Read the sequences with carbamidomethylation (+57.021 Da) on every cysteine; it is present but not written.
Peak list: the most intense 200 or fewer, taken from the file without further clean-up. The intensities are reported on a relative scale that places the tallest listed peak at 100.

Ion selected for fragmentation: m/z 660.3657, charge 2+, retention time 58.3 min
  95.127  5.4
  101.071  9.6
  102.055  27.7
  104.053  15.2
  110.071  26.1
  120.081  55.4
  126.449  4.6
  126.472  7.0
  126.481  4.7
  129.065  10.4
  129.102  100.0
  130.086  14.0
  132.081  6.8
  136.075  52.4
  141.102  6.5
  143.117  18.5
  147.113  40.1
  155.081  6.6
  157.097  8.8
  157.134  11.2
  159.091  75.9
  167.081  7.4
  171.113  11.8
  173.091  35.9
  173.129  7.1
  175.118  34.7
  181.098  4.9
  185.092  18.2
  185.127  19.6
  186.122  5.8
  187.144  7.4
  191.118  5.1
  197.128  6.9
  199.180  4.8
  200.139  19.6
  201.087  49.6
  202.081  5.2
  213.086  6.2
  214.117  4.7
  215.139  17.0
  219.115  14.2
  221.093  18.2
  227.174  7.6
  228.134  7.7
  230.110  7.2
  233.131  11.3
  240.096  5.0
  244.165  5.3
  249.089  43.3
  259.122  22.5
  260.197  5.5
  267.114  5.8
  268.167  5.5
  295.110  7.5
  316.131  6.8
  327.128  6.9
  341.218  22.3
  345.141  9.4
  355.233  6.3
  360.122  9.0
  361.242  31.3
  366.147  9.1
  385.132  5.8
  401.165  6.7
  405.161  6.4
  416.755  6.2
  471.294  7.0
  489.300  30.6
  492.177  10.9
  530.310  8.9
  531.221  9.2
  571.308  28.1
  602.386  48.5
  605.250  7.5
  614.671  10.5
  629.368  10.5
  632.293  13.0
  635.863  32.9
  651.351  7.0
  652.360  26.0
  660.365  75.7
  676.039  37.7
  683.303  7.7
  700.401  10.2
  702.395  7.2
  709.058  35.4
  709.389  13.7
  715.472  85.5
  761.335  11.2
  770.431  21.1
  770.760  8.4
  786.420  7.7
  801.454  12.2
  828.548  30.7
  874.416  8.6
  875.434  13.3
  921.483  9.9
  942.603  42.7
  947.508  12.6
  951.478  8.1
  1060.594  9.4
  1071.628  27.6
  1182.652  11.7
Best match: M(ox)TENILLQTLK
Probability correct: 99%
Other possibilities: n/a
Calculated mass: 1318.7166 Da; Precursor mass error: +0.2 ppm; Intensity explained: 41%; Bond coverage: 9 of 10; Species: Sordaria macrospora
Peak identities: y1+ (147.113) | y2+ (260.197) | y3+ (361.242) | y4+ (489.300) | y5+ (602.386) | y6+ (715.472) | y7+ (828.548) | y8+ (942.603) | y9+ (1071.628) | b2+ (249.089) | b4+ (492.177) | b5+ (605.250) | y1-H2O+ (129.102) | y1-NH3+ (130.086) | y4-H2O+ (471.294) | b2-CH4SO+ (185.092) | b3-H2O+ (360.122) | a2+ (221.093) | precursor-H2O++ (651.351) | precursor++ (660.365) | internal-TEN-H2O (327.128) | internal-NIL (341.218) | internal-TEN (345.141) | internal-LLQ (355.233) | immonium Q (101.071) | immonium E (102.055) | immonium M (104.053)

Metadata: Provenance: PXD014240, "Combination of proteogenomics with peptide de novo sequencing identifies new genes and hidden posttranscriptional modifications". Organism(s): Sordaria macrospora. The sample: strain: R19027 (wild type); genotype: wild type; genome: PRJNA391581; material: mycelium; time: 7 days; medium: BMM liquid medium; method: trypsin digestion, pH 8. Digest: trypsin.